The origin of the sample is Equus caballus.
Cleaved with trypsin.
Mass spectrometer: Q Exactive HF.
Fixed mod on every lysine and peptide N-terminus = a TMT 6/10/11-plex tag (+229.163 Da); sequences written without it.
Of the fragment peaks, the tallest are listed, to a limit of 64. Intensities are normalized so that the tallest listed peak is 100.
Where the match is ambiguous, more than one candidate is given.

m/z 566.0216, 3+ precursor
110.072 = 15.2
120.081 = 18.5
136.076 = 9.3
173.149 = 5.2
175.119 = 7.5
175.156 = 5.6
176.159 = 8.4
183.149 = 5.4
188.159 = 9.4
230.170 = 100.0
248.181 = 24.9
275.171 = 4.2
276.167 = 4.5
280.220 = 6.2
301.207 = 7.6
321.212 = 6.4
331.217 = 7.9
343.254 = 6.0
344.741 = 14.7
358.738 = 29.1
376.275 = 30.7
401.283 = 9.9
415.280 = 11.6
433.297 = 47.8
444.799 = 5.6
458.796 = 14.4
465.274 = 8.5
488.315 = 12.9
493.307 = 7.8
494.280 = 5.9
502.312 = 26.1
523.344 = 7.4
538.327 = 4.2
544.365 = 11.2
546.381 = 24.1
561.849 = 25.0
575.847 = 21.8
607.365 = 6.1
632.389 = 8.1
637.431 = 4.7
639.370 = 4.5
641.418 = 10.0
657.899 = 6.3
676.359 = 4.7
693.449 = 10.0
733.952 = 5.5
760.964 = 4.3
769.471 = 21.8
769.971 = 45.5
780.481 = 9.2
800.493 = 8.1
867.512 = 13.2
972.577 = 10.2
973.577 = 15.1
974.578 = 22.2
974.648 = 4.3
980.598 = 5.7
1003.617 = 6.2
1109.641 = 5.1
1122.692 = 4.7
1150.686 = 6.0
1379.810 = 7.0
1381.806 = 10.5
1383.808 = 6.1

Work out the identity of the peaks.
y_1+	376.28
y_2+	433.30
y_3+	546.38
y_4+	693.45
y_5+	780.48
y_6+	867.51
y_7+	980.60
y_8+	1109.64
b_2++	358.74
b_3++	415.28
b_4++	458.80
b_5+	1003.62
b_5++	502.31
b_6+	1150.69
b_6++	575.85
b_7++	632.39
b_5-H2O++	493.31
a_6+	1122.69
immonium F	120.08
cleaved tag	230.17

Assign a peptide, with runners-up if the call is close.
KELSSFIGK
ID confidence: 99%
Lower-ranked matches: nothing close